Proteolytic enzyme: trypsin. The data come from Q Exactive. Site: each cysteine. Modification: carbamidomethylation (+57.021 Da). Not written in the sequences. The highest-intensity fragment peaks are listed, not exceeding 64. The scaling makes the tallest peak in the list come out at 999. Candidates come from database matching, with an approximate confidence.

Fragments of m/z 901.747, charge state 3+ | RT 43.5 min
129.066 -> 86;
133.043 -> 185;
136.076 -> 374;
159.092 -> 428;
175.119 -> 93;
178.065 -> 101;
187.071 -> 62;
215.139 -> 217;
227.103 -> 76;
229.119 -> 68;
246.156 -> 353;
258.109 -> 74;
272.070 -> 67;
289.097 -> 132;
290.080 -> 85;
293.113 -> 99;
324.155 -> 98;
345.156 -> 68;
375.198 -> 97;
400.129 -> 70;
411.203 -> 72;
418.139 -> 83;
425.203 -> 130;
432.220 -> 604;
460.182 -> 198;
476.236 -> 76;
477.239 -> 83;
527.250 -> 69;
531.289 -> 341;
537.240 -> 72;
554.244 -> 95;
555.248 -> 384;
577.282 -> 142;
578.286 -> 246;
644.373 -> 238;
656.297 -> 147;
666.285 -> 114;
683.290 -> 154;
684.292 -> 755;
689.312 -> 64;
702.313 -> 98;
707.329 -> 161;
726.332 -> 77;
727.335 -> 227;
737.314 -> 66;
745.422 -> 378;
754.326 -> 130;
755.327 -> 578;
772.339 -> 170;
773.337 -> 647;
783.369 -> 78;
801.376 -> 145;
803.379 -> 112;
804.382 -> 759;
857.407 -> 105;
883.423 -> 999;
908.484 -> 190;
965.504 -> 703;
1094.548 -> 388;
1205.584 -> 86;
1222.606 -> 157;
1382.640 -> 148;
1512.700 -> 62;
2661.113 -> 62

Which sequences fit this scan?
EIWGTDVVEYECQEGYTLVGEAR 99%

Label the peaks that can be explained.
133.043 -> immonium C(cam); 136.076 -> immonium Y; 159.092 -> immonium W; 175.119 -> y1+; 187.071 -> internal-EG; 215.139 -> a2+; 229.119 -> internal-VE; 246.156 -> y2+; 258.109 -> internal-QE; 272.070 -> internal-EC-H2O; 289.097 -> internal-CQ; 290.080 -> internal-EC; 293.113 -> internal-EY; 345.156 -> internal-WGT; 375.198 -> y3+; 400.129 -> internal-ECQ-H2O; 411.203 -> b3-H2O+; 418.139 -> internal-ECQ; 432.220 -> y4+; 460.182 -> internal-WGTD; 531.289 -> y5+; 644.373 -> y6+; 702.313 -> b6+; 745.422 -> y7+; 783.369 -> b7-H2O+; 801.376 -> b7+; 908.484 -> y8+; 965.504 -> y9+; 1094.548 -> y10+; 1205.584 -> y11-NH3+; 1222.606 -> y11+; 1382.640 -> y12+

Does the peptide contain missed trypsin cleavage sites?
No missed cleavages.